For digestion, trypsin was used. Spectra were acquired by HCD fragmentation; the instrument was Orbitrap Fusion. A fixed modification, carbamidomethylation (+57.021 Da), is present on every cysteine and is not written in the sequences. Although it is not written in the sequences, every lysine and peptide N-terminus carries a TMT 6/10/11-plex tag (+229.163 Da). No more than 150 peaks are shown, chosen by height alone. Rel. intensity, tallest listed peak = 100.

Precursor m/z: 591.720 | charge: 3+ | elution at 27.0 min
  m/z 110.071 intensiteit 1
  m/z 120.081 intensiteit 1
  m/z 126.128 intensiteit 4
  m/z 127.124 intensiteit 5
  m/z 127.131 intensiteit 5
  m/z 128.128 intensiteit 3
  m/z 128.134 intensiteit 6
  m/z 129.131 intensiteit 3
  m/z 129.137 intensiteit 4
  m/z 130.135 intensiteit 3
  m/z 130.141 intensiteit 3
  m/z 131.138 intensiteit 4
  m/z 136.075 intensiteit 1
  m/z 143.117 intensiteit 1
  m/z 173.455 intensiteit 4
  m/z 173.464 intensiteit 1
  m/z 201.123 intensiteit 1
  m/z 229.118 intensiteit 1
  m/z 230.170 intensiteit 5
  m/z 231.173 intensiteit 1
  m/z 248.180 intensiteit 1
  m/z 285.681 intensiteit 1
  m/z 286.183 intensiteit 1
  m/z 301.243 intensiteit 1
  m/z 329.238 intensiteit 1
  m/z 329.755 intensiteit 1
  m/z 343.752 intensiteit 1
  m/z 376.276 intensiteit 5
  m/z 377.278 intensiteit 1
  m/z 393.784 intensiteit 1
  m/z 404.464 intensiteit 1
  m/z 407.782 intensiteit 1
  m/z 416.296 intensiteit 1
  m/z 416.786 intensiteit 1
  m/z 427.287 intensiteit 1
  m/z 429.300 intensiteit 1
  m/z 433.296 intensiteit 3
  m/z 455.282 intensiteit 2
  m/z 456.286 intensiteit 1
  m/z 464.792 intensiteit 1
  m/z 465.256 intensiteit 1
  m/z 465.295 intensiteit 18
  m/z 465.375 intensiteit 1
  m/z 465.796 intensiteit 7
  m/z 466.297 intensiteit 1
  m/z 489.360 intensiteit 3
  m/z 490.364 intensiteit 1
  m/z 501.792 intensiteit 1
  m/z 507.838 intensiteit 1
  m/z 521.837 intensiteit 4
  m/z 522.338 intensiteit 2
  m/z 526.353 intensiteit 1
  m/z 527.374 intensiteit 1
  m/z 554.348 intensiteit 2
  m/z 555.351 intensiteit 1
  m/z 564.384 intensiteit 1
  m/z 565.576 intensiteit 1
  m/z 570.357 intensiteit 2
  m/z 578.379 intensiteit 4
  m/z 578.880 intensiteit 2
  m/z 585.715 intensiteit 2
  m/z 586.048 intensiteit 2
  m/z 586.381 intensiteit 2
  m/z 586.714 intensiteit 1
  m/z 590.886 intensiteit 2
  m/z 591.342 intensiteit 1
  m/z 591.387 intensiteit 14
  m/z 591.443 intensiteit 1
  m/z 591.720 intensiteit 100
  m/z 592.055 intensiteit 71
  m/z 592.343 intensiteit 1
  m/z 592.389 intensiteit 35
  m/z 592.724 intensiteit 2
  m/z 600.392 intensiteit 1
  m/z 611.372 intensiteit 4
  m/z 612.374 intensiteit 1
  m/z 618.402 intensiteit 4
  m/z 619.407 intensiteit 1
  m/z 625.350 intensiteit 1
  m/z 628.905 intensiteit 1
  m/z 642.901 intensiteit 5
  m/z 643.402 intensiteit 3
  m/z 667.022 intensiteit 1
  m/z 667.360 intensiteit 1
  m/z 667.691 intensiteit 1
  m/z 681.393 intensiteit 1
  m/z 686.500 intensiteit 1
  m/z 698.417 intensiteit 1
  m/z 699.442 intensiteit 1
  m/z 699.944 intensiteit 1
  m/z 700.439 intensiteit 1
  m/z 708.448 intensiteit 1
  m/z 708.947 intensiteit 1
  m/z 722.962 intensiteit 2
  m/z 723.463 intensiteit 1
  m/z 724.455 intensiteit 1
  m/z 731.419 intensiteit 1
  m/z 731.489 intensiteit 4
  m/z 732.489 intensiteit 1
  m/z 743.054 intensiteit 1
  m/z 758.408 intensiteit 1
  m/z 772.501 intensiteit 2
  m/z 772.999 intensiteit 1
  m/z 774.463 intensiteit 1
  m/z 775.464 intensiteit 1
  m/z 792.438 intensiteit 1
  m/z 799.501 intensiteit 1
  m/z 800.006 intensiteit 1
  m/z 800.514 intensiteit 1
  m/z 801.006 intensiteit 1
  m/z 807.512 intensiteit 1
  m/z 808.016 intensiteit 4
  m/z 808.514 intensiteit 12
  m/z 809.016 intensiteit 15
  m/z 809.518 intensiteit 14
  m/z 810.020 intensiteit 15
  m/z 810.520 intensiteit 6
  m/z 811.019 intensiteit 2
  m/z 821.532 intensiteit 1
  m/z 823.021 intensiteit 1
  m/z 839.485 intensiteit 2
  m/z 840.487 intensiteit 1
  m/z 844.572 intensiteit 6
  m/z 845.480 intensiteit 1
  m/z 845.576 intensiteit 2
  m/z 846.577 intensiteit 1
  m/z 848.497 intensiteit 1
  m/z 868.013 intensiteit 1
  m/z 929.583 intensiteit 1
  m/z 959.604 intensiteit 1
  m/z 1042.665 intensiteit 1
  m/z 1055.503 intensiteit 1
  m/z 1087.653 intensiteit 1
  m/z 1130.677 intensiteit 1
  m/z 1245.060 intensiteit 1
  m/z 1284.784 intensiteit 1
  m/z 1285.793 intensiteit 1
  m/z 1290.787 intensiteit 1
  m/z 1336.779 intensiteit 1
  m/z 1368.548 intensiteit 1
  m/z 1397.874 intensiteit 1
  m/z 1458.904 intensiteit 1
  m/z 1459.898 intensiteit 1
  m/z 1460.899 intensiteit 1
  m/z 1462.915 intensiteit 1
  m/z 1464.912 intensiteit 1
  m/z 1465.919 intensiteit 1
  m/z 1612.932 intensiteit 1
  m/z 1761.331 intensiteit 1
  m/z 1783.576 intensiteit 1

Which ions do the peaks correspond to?
376.28 is y_1 +K, 489.36 is y_2 +L, 618.40 is y_3 +E, 731.49 is y_4 +L, 844.57 is y_5 +L, 959.60 is y_6 +D, 1087.65 is y_7 +Q, 722.96 is y_8 2+ +K, 329.24 is b_1 +V, 686.50 is b_2 +K, 343.75 is b_2 2+, 407.78 is b_3 2+ +Q, 929.58 is b_4 +D, 465.30 is b_4 2+, 1042.67 is b_5 +L, 521.84 is b_5 2+, 578.38 is b_6 2+ +L, 1284.78 is b_7 +E, 642.90 is b_7 2+, 1397.87 is b_8 +L, 699.44 is b_8 2+, 600.39 is y_3-H2O, 301.24 is a_1, 585.72 is parent-H2O 3+, 591.72 is parent 3+, 201.12 is DL-CO internal, 229.12 is DL internal, 230.17 is tag ion, 126.13 is tag reporter, 127.12 is tag reporter, 127.13 is tag reporter, 128.13 is tag reporter, 128.13 is tag reporter, 129.13 is tag reporter, 129.14 is tag reporter, 130.14 is tag reporter, 130.14 is tag reporter, 131.14 is tag reporter, 231.17 is tag ion 13C, 377.28 is y_1 13C, 465.80 is b_4 2+ 13C, 466.30 is b_4 2+ 13C2, 490.36 is y_2 13C, 522.34 is b_5 2+ 13C, 578.88 is b_6 2+ 13C, 586.05 is parent-H2O 3+ 13C, 586.38 is parent-H2O 3+ 13C2, 586.71 is parent-H2O 3+ 13C3, 592.06 is parent 3+ 13C, 592.39 is parent 3+ 13C2, 592.72 is parent 3+ 13C3, 619.41 is y_3 13C, 643.40 is b_7 2+ 13C, 699.94 is b_8 2+ 13C, 723.46 is y_8 2+ 13C, 732.49 is y_4 13C, 845.58 is y_5 13C, 846.58 is y_5 13C2

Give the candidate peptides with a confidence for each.
VKQDLLELK
Estimated confidence: very strong, 99%